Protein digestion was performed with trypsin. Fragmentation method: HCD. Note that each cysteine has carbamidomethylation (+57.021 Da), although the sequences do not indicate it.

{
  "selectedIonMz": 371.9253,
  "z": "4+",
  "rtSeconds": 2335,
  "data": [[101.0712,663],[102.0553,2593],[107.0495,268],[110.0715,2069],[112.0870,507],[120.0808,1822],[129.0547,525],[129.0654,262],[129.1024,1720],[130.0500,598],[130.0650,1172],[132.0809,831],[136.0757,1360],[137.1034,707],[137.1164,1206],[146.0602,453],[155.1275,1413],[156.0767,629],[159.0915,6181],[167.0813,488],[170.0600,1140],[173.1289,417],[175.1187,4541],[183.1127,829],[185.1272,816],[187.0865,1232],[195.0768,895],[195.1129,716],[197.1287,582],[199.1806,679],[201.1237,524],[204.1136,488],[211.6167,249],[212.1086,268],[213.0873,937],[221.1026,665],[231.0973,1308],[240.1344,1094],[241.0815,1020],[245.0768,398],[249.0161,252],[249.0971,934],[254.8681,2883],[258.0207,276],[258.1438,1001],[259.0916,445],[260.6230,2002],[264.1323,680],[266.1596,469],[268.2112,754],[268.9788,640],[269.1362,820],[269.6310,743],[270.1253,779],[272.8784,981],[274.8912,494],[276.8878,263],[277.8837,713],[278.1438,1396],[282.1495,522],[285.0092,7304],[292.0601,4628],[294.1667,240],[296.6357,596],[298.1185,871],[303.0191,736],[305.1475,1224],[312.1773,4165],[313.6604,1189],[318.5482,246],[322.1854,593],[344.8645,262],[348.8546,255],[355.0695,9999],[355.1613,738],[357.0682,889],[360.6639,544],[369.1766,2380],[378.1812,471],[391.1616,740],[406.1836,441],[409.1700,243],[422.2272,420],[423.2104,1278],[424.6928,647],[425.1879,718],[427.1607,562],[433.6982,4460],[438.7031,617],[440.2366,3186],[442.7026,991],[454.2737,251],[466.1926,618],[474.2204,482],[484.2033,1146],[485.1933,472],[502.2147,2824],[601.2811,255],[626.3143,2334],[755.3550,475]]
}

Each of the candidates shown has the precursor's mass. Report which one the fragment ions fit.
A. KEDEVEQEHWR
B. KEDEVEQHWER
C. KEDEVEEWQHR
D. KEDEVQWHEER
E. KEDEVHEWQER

It's C: KEDEVEEWQHR.

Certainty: near certain, 99%
Peak labels:
mz,ion
175.1187,y1
312.1773,y2
440.2366,y3
626.3143,y4
313.6604,y4 2+
755.3550,y5
378.1812,y5 2+
442.7026,y6 2+
258.1438,b2
187.0865,b3 2+
502.2147,b4
601.2811,b5
294.1667,y2-H2O
422.2272,y3-H2O
423.2104,y3-NH3
212.1086,y3-NH3 2+
305.1475,y4-NH3 2+
369.1766,y5-H2O 2+
433.6982,y6-H2O 2+
240.1344,b2-H2O
355.1613,b3-H2O
484.2033,b4-H2O
474.2204,a4
101.0712,immonium Q
102.0553,immonium E
110.0715,immonium H
112.0870,immonium R-NH3
159.0915,immonium W